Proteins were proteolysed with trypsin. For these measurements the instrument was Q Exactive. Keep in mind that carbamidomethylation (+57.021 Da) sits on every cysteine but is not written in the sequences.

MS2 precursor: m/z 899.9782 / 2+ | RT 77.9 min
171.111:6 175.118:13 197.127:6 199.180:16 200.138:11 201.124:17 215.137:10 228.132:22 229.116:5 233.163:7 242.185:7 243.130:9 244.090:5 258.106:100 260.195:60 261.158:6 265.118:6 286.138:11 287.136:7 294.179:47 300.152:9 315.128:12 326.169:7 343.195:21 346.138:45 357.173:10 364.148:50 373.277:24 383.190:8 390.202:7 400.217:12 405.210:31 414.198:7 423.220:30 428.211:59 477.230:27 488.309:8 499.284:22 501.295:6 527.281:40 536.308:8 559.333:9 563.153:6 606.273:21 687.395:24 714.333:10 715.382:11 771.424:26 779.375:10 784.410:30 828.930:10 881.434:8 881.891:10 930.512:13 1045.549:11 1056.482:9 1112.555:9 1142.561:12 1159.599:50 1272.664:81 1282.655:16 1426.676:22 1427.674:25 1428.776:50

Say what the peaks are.
171.111 = int(LG); 200.138 = int(LN-CO); 201.124 = int(DL-CO); 228.132 = int(LN); 229.116 = int(DL); 242.185 = y2-H2O; 244.090 = int(DQ); 258.106 = b3; 260.195 = y2; 286.138 = int(DLG); 300.152 = int(ADL); 315.128 = int(DQA); 357.173 = int(ADLG); 373.277 = y3; 400.217 = a5; 428.211 = b5; 488.309 = y4; 499.284 = a6; 527.281 = b6; 559.333 = y5; 687.395 = y6; 771.424 = y14++; 784.410 = y7-H2O; 828.930 = y15++; 930.512 = y8; 1045.549 = y9; 1112.555 = b11; 1142.561 = y10-NH3; 1159.599 = y10; 1272.664 = y11; 1426.676 = b14; 1427.674 = b14 13C; 1428.776 = y13

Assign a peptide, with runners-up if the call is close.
{"AADLGVLNDKDQADILK": "99%"}

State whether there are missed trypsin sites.
Yes, 1: after K10.

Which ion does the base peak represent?
m/z: 258.106 | Ion: b3 | Description: the first 3 residues (AAD), charge 1+

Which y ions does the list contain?
y2, y3, y4, y5, y6, y8, y9, y10, y11, y13, y14 and y15.